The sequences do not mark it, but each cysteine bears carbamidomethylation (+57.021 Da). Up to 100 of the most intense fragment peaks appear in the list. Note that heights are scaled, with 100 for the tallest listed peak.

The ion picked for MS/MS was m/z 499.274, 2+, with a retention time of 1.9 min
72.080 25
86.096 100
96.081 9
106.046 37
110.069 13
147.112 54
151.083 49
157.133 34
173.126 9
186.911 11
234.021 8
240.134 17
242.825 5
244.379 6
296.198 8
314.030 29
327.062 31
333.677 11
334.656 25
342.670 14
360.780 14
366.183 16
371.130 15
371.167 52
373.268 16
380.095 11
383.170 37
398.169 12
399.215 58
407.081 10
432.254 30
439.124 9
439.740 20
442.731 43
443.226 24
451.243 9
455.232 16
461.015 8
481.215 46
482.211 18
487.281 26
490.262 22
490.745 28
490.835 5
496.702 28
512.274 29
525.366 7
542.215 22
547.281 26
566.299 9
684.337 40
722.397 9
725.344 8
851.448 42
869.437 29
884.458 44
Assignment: ISIHDREK
Confidence in the match: 0.99
Matched intensity: 39% | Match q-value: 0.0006 | Measured neutral mass: 996.533 Da | Order taken from the database: none
Peak identities:
86.096,imm(L/I)
399.215,y6 2+
147.112,y1
884.458,y7
442.731,y7 2+
851.448,b7
684.337,y5
432.254,y3
547.281,y4
490.262,parent-H2O 2+
342.670,y5 2+
110.069,imm(H)
722.397,b6
566.299,b5
173.126,a2
296.198,b3-H2O

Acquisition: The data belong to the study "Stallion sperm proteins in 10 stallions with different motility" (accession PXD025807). This one is from Equus caballus. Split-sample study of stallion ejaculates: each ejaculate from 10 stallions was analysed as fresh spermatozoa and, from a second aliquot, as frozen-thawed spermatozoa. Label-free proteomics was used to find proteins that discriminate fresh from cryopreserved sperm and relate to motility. Cleaved with trypsin. Fragmentation technique: CID.